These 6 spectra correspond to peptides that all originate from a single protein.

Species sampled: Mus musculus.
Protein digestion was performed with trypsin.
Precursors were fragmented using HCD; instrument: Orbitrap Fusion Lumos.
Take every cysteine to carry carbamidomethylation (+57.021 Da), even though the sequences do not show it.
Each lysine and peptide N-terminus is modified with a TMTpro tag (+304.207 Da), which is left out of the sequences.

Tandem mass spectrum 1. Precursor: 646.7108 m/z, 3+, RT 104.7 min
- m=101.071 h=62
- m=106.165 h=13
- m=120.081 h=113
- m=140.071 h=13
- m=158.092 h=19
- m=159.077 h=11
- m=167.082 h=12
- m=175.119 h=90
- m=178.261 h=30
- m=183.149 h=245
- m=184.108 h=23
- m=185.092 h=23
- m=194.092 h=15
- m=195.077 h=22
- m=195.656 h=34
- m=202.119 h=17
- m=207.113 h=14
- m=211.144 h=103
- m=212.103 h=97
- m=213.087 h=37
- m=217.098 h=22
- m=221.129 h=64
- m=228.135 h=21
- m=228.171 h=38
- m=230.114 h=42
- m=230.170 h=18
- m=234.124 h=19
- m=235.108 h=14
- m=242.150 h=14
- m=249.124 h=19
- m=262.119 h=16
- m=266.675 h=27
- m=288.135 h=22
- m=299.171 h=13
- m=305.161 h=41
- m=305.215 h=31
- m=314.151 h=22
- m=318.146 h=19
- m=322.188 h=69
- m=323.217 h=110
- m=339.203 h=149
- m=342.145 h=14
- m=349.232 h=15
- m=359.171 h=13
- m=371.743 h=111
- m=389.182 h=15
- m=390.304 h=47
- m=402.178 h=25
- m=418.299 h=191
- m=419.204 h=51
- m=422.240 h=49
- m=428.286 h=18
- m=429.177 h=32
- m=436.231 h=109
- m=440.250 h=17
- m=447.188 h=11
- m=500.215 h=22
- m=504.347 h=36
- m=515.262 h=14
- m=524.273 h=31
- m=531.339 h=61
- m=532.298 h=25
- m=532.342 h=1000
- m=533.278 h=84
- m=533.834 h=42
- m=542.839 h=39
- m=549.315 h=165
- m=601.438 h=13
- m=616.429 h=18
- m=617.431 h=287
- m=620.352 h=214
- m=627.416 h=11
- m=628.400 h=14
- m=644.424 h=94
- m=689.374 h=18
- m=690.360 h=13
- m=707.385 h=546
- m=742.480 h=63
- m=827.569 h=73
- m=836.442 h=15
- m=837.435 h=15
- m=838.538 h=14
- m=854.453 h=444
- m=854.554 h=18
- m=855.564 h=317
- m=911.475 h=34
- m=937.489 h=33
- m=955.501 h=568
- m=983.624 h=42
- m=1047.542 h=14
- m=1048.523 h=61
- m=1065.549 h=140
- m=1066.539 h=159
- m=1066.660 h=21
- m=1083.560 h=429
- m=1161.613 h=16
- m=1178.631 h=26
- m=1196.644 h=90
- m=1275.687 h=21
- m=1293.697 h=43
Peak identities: y1 +R = 175.119, y2 +F = 322.188, y3 +N = 436.231, y4 +L = 549.315, y5 +A = 620.352, y6 +S = 707.385, y7 +F = 854.453, y8 +T = 955.501, y9 +Q = 1083.560, y10 +I = 1196.644, y11 +P = 1293.697, b1 +I = 418.299, b2 +N = 532.342, b4 +LP = 742.480, b5 +I = 855.564, b6 +Q = 983.624, y1-17 = 158.092, y2-17 = 305.161, y3-17 = 419.204, y6-18 = 689.374, y6-17 = 690.360, y7-18 = 836.442, y8-18 = 937.489, y9-18 = 1065.549, y9-17 = 1066.539, y9-18^2 = 533.278, y10-18 = 1178.631, y11-18 = 1275.687, b3-18 = 627.416, b3-17 = 628.400, b5-17 = 838.538, b7-18 = 1066.660, a1 = 390.304, a2 = 504.347, a3 = 617.431, a5 = 827.569, int SA = 159.077, int LP-28 = 183.149, int QT-28 = 202.119, int FS-28 = 207.113, int LP = 211.144, int QT-18 = 212.103, int FS-18 = 217.098, int TF-28 = 221.129, int NL = 228.135, int QT = 230.114, int NF-28 = 234.124, int FS = 235.108, int IQ = 242.150, int TF = 249.124, int NF = 262.119, int ALN = 299.171, int PIQ = 339.203, int PIQT = 440.250, imm(Q) = 101.071, imm(F) = 120.081, cleaved tag = 305.215
Rank 1: INLPIQTFSALNFR (high)

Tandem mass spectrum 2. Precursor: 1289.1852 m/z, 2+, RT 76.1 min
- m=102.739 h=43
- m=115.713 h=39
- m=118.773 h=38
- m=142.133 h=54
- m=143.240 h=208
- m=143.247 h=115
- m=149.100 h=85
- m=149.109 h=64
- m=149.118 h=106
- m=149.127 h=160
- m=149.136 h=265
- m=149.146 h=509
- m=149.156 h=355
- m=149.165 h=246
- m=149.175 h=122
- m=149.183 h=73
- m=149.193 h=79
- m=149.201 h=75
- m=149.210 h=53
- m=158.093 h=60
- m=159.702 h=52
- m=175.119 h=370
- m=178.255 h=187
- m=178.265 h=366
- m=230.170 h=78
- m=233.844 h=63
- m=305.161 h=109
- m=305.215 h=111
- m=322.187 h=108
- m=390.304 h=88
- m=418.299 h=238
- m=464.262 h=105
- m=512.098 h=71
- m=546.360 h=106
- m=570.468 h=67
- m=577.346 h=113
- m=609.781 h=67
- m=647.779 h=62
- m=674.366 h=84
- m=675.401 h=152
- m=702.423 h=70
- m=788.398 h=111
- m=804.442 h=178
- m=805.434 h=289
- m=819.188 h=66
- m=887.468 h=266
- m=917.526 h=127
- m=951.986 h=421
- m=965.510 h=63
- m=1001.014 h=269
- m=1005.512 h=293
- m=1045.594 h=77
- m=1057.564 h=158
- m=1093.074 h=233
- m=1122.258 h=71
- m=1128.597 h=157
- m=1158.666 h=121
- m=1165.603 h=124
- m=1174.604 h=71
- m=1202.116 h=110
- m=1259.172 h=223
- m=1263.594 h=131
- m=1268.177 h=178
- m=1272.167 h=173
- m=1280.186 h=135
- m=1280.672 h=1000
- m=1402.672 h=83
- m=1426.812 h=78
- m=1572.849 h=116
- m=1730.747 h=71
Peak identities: y1 +R = 175.119, y2 +F = 322.187, y4 +AA = 464.262, y5 +L = 577.346, y7 +NN = 805.434, y9 +AE = 1005.512, y11 +EE = 1263.594, y15^2 = 887.468, y16^2 +E = 951.986, b1 +L = 418.299, b2 +Q = 546.360, b3 +E = 675.401, b4 +E = 804.442, b5 +I = 917.526, b6 +Q = 1045.594, b7 +L = 1158.666, b10 +REE = 1572.849, b14^2 = 1001.014, b15^2 +L = 1057.564, b16^2 +A = 1093.074, b17^2 +A = 1128.597, y1-17 = 158.093, y2-17 = 305.161, y6-17 = 674.366, y7-17 = 788.398, y12-17 = 1402.672, a1 = 390.304, p-18^2 = 1280.186, p-17^2 = 1280.672, cleaved tag = 305.215
Rank 1: LQEEIQLREEAENNLAAFR (high)

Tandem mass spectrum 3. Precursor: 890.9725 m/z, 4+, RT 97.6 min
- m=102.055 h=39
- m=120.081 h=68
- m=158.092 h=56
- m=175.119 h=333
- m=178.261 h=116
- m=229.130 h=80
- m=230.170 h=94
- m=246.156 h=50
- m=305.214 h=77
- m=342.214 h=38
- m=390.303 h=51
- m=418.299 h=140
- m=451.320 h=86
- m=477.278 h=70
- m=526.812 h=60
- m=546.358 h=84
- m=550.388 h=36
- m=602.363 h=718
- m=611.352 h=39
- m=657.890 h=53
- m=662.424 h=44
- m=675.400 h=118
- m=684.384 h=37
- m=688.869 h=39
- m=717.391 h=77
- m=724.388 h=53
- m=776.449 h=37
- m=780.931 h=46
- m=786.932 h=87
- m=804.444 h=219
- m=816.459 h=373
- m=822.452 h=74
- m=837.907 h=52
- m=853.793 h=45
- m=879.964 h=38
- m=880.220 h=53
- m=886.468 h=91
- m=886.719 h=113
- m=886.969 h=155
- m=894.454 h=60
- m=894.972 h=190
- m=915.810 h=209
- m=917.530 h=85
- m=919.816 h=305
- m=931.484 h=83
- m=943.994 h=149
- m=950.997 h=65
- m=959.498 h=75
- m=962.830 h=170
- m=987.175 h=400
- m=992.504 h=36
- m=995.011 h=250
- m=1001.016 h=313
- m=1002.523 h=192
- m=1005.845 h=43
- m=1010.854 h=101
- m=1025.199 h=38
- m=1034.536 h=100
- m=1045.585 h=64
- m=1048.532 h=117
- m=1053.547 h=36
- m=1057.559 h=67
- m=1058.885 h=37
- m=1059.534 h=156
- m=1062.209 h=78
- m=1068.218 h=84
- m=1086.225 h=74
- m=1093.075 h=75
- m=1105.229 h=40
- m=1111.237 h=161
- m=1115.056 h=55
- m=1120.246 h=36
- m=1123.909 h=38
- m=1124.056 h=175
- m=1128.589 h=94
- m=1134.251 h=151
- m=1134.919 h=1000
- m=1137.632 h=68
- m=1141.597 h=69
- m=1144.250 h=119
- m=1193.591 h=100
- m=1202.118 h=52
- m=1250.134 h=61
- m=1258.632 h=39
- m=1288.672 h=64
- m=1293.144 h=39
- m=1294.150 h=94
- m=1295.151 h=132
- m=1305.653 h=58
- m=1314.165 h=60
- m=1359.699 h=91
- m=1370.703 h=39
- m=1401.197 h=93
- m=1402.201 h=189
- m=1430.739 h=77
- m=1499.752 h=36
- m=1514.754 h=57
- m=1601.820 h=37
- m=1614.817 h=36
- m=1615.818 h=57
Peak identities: y1 +R = 175.119, y2 +A = 246.156, y6 = 602.363, y7 +D = 717.391, y8 +V = 816.459, y9 +D = 931.484, y10 +A = 1002.523, y13^2 +AFR = 688.869, y14^2 +A = 724.388, y15^2 +L = 780.931, y17^2 +NN = 894.972, y18^2 +E = 959.498, y19^2 +A = 995.011, y20^2 +E = 1059.534, y21^2 +E = 1124.056, y25^3 = 919.816, y26^3 +E = 962.830, y27^3 +E = 1005.845, y28^3 +Q = 1048.532, b1 +L = 418.299, b2 +Q = 546.358, b3 +E = 675.400, b4 +E = 804.444, b5 +I = 917.530, b6 +Q = 1045.585, b8^2 +LR = 657.890, b10^2 +EE = 786.932, b11^2 +A = 822.452, b12^2 +E = 886.969, b13^2 +N = 943.994, b14^2 +N = 1001.016, b15^2 +L = 1057.559, b16^2 +A = 1093.075, b17^2 +A = 1128.589, b19^3 +FR = 853.793, b21^3 +AD = 915.810, b23^3 +VD = 987.175, b24^3 +A = 1010.854, b25^3 +A = 1034.536, b26^2 +T = 1601.820, b26^3 = 1068.218, y1-17 = 158.092, y2-17 = 229.130, y3-17 = 342.214, y11-17 = 1141.597, y12-17 = 1288.672, y13-17 = 1359.699, y14-17 = 1430.739, y21-18^2 = 1115.056, y23-17^2 = 1250.134, y24-17^2 = 1314.165, y25-17^2 = 1370.703, y27-17^2 = 1499.752, b14-17^2 = 992.504, a1 = 390.303, a4 = 776.449, p-18^4 = 886.468, p-17^4 = 886.719, imm(E) = 102.055, imm(F) = 120.081, cleaved tag = 305.214
Rank 1: LQEEIQLREEAENNLAAFRADVDAATLAR (high)

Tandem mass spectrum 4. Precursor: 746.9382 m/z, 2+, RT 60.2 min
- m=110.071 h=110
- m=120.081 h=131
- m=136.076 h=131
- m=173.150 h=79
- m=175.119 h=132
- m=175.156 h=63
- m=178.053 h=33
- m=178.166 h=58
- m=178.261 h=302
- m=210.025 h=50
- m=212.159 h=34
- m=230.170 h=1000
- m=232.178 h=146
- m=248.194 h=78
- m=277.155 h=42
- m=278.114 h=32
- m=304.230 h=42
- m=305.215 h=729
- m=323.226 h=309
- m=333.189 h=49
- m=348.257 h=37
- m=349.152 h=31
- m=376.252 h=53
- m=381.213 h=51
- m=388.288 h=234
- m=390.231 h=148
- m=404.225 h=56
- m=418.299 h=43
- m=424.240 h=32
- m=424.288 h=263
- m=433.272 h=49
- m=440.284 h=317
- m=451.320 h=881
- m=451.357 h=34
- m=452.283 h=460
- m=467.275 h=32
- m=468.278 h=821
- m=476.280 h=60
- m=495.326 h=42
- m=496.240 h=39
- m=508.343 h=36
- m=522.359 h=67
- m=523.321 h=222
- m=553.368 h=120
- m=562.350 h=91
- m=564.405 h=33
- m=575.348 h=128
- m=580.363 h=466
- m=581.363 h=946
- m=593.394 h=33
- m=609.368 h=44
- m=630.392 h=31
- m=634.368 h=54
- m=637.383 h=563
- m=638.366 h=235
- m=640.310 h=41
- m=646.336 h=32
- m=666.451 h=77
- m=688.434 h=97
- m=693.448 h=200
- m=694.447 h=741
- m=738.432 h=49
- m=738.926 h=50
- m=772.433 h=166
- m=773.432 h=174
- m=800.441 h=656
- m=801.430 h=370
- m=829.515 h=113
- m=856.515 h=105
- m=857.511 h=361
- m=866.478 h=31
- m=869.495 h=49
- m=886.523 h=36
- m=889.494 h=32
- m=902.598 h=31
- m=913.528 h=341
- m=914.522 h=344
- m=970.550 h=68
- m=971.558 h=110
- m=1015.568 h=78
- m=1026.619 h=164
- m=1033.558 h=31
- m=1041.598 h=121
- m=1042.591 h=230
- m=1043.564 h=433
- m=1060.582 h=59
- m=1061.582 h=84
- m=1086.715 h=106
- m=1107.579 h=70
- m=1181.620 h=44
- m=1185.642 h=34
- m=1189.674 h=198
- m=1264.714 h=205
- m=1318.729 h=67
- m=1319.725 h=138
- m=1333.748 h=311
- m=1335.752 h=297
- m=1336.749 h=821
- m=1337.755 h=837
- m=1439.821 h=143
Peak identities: y1 +K = 451.320, y2 +E = 580.363, y3 +I = 693.448, y4 +Y = 856.515, y5 +N = 970.550, y6 +A = 1041.598, b1 +F = 452.283, b2 +A = 523.321, y2-18 = 562.350, a1 = 424.288, a2 = 495.326, a3 = 609.368, p-17^2 = 738.432, int ANY = 349.152, imm(F) = 120.081, imm(Y) = 136.076, cleaved tag = 305.215
Rank 1: FANYIEK (high)

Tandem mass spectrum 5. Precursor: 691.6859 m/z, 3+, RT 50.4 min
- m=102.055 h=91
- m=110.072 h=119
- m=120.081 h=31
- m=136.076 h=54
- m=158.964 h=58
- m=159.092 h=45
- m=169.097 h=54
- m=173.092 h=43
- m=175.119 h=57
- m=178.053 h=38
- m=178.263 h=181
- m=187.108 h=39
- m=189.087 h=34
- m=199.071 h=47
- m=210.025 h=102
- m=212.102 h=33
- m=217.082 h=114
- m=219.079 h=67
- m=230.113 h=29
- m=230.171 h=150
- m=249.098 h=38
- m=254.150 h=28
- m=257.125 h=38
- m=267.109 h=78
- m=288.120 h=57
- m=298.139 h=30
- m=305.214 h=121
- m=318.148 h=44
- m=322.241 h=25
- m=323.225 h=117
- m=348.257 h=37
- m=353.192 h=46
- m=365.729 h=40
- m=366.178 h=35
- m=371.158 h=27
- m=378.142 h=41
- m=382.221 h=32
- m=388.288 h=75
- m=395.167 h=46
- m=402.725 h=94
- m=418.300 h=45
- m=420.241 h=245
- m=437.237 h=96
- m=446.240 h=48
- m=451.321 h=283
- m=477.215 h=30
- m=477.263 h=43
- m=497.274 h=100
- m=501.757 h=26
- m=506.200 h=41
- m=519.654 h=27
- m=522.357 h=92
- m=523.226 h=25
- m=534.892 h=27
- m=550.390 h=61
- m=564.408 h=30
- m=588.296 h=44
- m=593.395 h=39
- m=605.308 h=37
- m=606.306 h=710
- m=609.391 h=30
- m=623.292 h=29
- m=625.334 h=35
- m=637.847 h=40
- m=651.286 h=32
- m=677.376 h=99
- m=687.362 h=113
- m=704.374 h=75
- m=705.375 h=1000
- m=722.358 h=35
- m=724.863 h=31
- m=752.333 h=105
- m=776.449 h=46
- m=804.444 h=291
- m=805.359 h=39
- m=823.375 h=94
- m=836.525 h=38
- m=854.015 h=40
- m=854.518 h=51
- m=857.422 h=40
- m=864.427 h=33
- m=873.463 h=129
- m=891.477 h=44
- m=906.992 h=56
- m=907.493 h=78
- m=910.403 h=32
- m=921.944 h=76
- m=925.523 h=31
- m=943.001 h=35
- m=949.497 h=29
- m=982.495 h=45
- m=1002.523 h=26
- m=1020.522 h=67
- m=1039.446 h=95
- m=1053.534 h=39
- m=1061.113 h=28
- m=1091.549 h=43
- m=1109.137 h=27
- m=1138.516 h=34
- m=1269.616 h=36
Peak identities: y4 = 497.274, y5 +Q = 625.334, y8 +TQQ = 982.495, y9 +A = 1053.534, y11 +SE = 1269.616, b1 +D = 420.241, b2 +G = 477.263, b3 +E = 606.306, b4 +V = 705.375, b5 +V = 804.444, b6 +S = 891.477, b7 +E = 1020.522, b8 +A = 1091.549, b13^2 = 857.422, b14^2 +E = 921.944, y7-17 = 864.427, b3-18 = 588.296, b4-18 = 687.362, b6-18 = 873.463, a4 = 677.376, a5 = 776.449, int VS-18 = 169.097, int AT = 173.092, int VS = 187.108, int SE-28 = 189.087, int SE-18 = 199.071, int TQ-18 = 212.102, int SE = 217.082, int TQ = 230.113, int HE-18 = 249.098, int QQ = 257.125, int HE = 267.109, int SEA = 288.120, int HEV = 366.178, int QHE = 395.167, int QQHE = 523.226, imm(E) = 102.055, imm(H) = 110.072, cleaved tag = 305.214
Rank 1: DGEVVSEATQQQHEVL (high)

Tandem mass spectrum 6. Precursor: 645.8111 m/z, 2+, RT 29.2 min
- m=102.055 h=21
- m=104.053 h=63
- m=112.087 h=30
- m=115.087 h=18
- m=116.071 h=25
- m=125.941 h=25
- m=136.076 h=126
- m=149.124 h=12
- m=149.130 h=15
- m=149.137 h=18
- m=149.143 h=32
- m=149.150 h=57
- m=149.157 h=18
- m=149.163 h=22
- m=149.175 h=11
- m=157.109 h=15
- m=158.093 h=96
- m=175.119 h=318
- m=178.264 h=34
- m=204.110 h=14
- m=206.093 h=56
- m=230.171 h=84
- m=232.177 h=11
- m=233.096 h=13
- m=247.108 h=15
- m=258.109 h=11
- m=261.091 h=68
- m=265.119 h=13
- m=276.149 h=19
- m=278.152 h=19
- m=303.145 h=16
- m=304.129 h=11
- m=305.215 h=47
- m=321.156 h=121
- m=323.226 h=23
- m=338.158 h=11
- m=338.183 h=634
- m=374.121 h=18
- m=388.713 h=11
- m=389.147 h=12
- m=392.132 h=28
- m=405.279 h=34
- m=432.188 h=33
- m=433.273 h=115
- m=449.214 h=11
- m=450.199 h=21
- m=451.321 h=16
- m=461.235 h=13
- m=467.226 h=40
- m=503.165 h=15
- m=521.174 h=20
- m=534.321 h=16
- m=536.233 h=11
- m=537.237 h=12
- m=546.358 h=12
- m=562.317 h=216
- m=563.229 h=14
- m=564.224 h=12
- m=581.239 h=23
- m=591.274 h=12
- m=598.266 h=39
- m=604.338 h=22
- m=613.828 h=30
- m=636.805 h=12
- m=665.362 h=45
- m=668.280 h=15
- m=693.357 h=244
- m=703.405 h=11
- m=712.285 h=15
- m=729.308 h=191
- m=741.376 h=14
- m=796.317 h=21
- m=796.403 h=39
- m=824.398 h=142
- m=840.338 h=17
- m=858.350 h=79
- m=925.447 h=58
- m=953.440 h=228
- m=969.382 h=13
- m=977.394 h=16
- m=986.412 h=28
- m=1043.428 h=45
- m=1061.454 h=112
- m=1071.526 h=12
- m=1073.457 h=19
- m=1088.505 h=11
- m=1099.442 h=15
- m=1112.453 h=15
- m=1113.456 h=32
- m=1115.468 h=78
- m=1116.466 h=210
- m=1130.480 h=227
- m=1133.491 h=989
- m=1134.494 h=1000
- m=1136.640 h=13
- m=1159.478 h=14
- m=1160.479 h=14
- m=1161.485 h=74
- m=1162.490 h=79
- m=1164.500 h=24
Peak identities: y1 +R = 175.119, y2 +Y = 338.183, y3 +E = 467.226, y4 +M = 598.266, y5 +M = 729.308, y6 +E = 858.350, b1 +Q = 433.273, b2 +E = 562.317, b3 +M = 693.357, b4 +M = 824.398, b5 +E = 953.440, y1-18 = 157.109, y1-17 = 158.093, y2-17 = 321.156, y3-18 = 449.214, y3-17 = 450.199, y4-17 = 581.239, y5-17 = 712.285, y6-18 = 840.338, a1 = 405.279, a2 = 534.321, a3 = 665.362, a4 = 796.403, a5 = 925.447, p-18^2 = 636.805, int EMM-18 = 374.121, int EMM = 392.132, int EMME = 521.174, imm(E) = 102.055, imm(M) = 104.053, imm(R-17) = 112.087, imm(Y) = 136.076, cleaved tag = 305.215
Rank 1: QEMMEYR (high)

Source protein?
Desmin (Des, P31001).

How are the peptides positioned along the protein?
FANYIEK (118-124), LQEEIQLREEAENNLAAFR (193-211), LQEEIQLREEAENNLAAFRADVDAATLAR (193-221), QEMMEYR (318-324), INLPIQTFSALNFR (415-428), DGEVVSEATQQQHEVL (454-469).

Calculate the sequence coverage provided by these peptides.
In residues: 73 of 469, or 16%.